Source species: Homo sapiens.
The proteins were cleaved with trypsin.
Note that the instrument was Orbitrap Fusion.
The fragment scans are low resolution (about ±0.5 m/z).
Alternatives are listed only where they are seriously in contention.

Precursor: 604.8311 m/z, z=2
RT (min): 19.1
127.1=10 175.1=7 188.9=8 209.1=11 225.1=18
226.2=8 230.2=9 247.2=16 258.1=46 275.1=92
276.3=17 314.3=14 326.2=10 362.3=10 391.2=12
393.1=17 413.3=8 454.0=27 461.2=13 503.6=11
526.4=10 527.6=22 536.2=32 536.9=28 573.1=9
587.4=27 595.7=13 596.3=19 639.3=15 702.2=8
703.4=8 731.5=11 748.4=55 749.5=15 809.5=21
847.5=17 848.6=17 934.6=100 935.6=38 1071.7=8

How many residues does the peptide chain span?
Peptide length = 10 residues.

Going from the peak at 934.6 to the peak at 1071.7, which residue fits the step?
The spacing comes out at 137.1. That corresponds to histidine (H), residue mass 137.1.

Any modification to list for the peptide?
No modifications to list.

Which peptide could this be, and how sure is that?
HHSVPISIYR
Match confidence: very high

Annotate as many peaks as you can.
m/z 175.1: y1+
m/z 247.2: a2+
m/z 275.1: b2+
m/z 326.2: y5++
m/z 362.3: b3+
m/z 461.2: b4+
m/z 536.2: y9++
m/z 595.7: p-H2O++
m/z 748.4: y6+
m/z 749.5: y6+ iso1
m/z 847.5: y7+
m/z 934.6: y8+
m/z 935.6: y8+ iso1
m/z 1071.7: y9+

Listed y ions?
y1, y5, y6, y7, y8 and y9.